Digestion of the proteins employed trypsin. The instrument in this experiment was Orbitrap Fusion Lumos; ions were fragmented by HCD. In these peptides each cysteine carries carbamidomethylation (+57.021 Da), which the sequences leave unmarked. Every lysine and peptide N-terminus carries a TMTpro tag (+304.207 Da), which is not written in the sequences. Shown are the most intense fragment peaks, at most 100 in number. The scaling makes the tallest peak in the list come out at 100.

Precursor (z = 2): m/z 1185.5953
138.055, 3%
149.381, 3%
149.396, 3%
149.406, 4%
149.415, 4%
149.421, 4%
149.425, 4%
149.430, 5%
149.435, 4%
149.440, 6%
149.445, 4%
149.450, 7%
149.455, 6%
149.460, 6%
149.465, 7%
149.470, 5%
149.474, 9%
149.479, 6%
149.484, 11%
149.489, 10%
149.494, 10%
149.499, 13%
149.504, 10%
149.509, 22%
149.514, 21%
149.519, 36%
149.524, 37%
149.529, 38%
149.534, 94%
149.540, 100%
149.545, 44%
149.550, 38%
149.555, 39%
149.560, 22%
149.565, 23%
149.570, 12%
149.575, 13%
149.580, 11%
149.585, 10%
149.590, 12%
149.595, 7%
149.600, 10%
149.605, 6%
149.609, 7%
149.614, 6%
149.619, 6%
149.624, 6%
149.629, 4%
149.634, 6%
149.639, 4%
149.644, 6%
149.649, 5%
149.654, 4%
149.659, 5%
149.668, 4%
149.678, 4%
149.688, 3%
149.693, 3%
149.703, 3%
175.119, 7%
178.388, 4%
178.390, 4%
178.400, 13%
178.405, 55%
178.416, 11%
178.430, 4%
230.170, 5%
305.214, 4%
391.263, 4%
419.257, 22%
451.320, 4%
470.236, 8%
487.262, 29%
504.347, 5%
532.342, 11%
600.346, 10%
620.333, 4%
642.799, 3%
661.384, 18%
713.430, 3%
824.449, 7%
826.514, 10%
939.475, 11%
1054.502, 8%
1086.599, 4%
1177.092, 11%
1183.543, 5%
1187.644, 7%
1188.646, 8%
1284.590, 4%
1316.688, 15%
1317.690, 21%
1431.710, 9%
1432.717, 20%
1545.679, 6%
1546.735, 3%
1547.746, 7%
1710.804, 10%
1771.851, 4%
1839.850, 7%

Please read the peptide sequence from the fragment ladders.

The neutral mass is 2369.176 Da for the 2+ precursor at m/z 1185.5953.

From the C-terminus, the y series, with water plus one proton (19.018) as its origin:
y1 175.119: +156.101 = R
y 487.262: +312.143 = a gap, left open
y 600.346: +113.084 = L/I
y 713.430: +113.084 = L/I
y 826.514: +113.084 = L/I
y 1086.599: +260.085 = a gap that could be E + M
y 1187.644: +101.045 = T
y 1316.688: +129.044 = E
y 1431.710: +115.022 = D
y 1546.735: +115.025 = D
MH+ minus the last y ion: 823.45 = a gap, left open

With a proton (1.007) as the starting point, the b ladder from the N-terminus reads:
b1 419.257: +418.250 = N with the terminal +304.21
b2 532.342: +113.085 = L/I
b3 661.384: +129.042 = E
b4 824.449: +163.065 = Y
b5 939.475: +115.026 = D
b6 1054.502: +115.027 = D
b7 1183.543: +129.041 = E
b8 1284.590: +101.047 = T

So far the sequence reads NLEYDDET{260.085}LLL{312.143}R, with masses in place of the unread parts. Each L may be isoleucine.

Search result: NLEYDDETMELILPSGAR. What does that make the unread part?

260.085: ME, 260.083 by calculation
312.143: PSGA, 312.143 by calculation
The peptide's calculated mass is 2369.175 Da.

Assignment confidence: confident
Assigned peaks:
y5: 487.262
b1: 419.257
y12 isotope: 1317.690
b3: 661.384
y12: 1316.688
b5: 939.475
b2: 532.342
p-NH3++: 1177.092
y6: 600.346
y8: 826.514
y13: 1431.710
b6: 1054.502
y5-NH3: 470.236
y11 isotope: 1188.646
y11: 1187.644
y1: 175.119
b4: 824.449
b7: 1183.543
a2: 504.347
b8: 1284.590
a1: 391.263
y10: 1086.599
cleaved tag: 305.214
y14: 1546.735
y7: 713.430